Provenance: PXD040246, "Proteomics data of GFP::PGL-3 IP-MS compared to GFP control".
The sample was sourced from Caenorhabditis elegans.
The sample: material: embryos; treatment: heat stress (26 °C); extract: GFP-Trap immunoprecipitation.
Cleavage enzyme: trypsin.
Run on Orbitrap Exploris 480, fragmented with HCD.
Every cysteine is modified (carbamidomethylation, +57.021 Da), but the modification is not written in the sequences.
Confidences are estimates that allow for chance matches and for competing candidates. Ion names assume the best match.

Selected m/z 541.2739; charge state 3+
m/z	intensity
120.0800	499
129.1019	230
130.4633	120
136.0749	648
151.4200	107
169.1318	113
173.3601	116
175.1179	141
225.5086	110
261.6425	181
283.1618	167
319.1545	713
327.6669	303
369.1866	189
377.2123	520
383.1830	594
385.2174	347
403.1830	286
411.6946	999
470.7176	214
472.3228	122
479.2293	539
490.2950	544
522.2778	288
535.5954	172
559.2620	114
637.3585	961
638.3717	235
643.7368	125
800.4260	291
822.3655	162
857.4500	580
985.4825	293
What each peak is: b7++ at 411.6946 | y5 at 637.3585 | b5++ at 319.1545 | imm(Y) at 136.0749 | b6++ at 383.1830 | y7 at 857.4500 | y4 at 490.2950 | y3 at 377.2123 | imm(F) at 120.0800 | b3 at 385.2174 | y6 at 800.4260 | b4 at 522.2778 | b7-NH3++ at 403.1830 | b4++ at 261.6425 | prec-NH3+++ at 535.5954 | y1 at 175.1179
Peptide matches:
1) RLDHDQGYFITTR [firm]
Mods: none
Monoisotopic mass: 1620.8009 Da
Share of listed intensity explained: 70%
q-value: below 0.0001
Protein: Tyrosine protein-kinase src-1 (src-1, G5EE56)
Measured neutral mass: 1620.800 Da
Order not fixed by the main ion series: R1-D3